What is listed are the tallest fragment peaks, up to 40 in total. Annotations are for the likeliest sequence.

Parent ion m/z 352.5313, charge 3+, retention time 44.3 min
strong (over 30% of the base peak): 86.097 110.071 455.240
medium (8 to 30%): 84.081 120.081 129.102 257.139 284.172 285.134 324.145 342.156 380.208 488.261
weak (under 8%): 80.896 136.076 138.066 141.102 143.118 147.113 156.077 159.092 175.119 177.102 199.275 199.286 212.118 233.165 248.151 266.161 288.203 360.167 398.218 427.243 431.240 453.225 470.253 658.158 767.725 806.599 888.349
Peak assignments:
86.097 L/I immonium
110.071 H immonium
455.240 b4
285.134 b2
488.261 y4
257.139 a2
120.081 F immonium
84.081 K-NH3 immonium
284.172 y2
342.156 internal-GFH
129.102 y1-H2O
380.208 b3-H2O
266.161 y2-H2O
398.218 b3
147.113 y1
431.240 y3
427.243 a4
470.253 y4-H2O
Hits:
* HFLGLGFHK (confidence 0.99)
Modified residues: none | Molecular formula: C52H74N14O10 | Theoretical neutral mass: 1054.5712 Da | Precursor error: +0.8 ppm | Share of listed intensity explained: 84% | Bond coverage: 7 of 8 | Protein match: Isocitrate dehydrogenase [NAD] subunit, mitochondrial (G4V5Y0) | Organism: Schistosoma mansoni

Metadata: The sample under study is from Schistosoma mansoni. Recorded for this sample: material: esophageal fragment; time: adult, 45 days after mouse infection. Cleavage enzyme: trypsin.